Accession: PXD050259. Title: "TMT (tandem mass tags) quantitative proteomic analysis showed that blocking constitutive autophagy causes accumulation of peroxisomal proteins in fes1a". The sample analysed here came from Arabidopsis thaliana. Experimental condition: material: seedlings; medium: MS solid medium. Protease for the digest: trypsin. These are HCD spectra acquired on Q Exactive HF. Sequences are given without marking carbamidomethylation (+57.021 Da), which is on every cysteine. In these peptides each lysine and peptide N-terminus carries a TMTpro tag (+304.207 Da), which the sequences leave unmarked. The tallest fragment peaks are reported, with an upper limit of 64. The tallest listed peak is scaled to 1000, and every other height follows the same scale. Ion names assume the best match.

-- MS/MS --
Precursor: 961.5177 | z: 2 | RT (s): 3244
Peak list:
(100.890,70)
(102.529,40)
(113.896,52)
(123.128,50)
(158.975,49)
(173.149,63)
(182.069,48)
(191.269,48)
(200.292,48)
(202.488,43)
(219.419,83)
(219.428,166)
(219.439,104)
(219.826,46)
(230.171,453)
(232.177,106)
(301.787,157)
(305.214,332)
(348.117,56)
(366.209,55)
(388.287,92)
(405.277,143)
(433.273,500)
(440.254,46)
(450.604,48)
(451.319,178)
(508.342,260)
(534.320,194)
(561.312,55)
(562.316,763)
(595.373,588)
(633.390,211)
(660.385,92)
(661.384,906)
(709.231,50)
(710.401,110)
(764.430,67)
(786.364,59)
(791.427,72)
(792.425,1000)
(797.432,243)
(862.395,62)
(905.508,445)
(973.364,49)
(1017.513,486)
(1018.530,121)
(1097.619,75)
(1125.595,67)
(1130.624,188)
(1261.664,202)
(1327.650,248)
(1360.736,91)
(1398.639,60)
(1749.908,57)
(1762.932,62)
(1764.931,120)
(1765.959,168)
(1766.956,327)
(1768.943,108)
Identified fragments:
- 792.425: b4
- 661.384: b3
- 562.316: b2
- 595.373: y3
- 433.273: b1
- 1017.513: y7
- 905.508: b5
- 305.214: intact tag
- 508.342: y2
- 1327.650: b9
- 797.432: y5
- 633.390: a3
- 534.320: a2
- 451.319: y1
- 405.277: a1
- 710.401: y4
- 1125.595: b7
- 764.430: a4
Leading candidate: QEVMIGYSDSGK
Confidence in the match: 99%
Modified residues: only the fixed ones | Error: +5.0 ppm | Share of listed intensity explained: 63% | Cleavages seen: 10 of 11 | Order taken from the database: G6-Y7